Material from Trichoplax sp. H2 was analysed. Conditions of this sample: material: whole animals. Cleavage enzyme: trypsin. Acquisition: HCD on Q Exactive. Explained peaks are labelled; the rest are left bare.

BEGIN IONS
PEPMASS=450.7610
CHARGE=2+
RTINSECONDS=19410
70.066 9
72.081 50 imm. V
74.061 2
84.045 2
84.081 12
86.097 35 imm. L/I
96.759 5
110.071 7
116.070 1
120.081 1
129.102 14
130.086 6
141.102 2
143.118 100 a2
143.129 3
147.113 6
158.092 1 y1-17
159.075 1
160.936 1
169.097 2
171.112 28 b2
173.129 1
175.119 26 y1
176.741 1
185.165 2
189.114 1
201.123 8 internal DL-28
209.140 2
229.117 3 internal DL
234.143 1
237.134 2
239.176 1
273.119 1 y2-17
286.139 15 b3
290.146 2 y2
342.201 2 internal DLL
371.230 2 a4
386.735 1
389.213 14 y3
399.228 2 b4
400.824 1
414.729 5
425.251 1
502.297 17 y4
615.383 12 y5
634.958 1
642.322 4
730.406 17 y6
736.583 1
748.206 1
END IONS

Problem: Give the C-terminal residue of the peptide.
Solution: Residue: arginine (R).

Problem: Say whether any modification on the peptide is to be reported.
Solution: No reportable modification.

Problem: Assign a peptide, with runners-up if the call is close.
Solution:
  AVDLLVDR | 99%

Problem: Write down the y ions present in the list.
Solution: y1, y2, y3, y4, y5 and y6.